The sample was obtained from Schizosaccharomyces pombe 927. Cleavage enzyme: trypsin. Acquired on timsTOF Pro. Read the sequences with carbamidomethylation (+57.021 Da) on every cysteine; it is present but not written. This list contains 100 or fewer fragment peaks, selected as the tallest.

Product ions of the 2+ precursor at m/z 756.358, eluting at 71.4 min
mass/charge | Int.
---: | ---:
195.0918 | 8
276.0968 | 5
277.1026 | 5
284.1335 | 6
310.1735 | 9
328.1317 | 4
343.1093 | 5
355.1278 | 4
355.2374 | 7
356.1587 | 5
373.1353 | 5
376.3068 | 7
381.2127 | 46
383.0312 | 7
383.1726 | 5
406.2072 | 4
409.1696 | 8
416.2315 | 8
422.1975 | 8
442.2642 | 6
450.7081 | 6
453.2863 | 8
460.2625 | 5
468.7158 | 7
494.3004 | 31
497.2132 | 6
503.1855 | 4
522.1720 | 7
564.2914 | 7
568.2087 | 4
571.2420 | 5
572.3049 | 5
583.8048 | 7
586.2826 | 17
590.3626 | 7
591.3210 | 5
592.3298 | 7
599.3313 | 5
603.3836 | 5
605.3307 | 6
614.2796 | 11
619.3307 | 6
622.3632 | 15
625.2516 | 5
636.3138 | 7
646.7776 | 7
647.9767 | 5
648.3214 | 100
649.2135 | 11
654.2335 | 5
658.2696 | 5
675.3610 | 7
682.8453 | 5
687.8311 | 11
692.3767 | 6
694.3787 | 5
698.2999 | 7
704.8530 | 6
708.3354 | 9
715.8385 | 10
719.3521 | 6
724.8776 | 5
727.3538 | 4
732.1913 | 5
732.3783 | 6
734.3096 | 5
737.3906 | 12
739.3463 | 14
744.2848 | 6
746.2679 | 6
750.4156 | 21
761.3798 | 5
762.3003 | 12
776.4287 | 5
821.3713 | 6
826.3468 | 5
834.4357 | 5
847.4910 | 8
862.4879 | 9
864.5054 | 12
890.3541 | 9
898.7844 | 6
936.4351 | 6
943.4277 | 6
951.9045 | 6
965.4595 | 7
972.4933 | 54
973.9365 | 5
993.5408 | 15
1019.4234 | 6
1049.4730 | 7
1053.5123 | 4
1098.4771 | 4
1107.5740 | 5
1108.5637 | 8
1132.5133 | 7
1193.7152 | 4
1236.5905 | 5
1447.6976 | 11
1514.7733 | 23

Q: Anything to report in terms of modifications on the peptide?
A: Yep: oxidation on M1.

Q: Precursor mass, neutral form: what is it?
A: 1510.701 Da, calculated as (m/z − 1.00728) × 2.

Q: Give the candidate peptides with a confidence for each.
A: {"M(ox)QEDELQQIFSK": 0.99}

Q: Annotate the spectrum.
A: y3 381.2127 | y4 494.3004 | y5 622.3632 | y6 750.4156 | y9 1107.5740 | y10 1236.5905 | y11++ 682.8453 | b2 276.0968 | b5 649.2135 | b6 762.3003 | b7 890.3541 | y5-NH3 605.3307 | b6-CH4SO 698.2999 | b6-H2O 744.2848

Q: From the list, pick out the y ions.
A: y3, y4, y5, y6, y9, y10 and y11.

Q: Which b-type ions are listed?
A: b2, b5, b6 and b7.

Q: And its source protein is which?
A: Uncharacterized RNA-binding protein C25G10.01 (SPAC25G10.01, Q10422), residues 112 to 123.

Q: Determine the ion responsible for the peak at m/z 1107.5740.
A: The signal at m/z 1107.5740 is annotated y9: the last 9 residues (DELQQIFSK), charge 1+.